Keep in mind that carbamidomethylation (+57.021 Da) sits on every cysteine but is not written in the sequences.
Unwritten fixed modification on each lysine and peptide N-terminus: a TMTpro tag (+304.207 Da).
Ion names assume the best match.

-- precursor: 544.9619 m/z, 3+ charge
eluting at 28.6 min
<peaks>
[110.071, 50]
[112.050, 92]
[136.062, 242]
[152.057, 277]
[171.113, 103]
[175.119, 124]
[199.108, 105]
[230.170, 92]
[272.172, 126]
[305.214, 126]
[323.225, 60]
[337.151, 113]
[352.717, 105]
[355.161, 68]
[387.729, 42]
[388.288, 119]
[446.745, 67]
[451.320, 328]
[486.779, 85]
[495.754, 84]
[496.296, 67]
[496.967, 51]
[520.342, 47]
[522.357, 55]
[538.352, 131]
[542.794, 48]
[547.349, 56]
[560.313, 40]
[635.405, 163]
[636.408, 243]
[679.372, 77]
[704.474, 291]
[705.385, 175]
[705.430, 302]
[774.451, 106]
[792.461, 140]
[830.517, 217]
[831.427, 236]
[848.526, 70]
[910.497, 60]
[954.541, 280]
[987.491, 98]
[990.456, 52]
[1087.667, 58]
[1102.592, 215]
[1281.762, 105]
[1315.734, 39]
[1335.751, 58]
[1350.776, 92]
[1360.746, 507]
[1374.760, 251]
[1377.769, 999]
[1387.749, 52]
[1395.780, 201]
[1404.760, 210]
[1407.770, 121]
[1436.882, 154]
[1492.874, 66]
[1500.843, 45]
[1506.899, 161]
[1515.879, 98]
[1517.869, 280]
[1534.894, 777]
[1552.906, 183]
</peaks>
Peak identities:
y1 451.320
y3 704.474
b3 705.385
y5-H3PO4 830.517
y5-H2O 910.497
b5-H3PO4 831.427
b7-H3PO4²⁺ 542.794
cleaved tag 305.214
Likeliest peptide: REDGS(ph)PRK, 90%
Molecular formula: C53[13C]14H116N17[15N]4O23P
Precursor error: -0.2 ppm
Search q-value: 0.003

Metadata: Sample origin: Mus musculus. The sample: material: chondrocytes; extract: phosphopeptide enriched (Fe-NTA); fraction: 06. Digested with trypsin. Acquired on Orbitrap Fusion Lumos.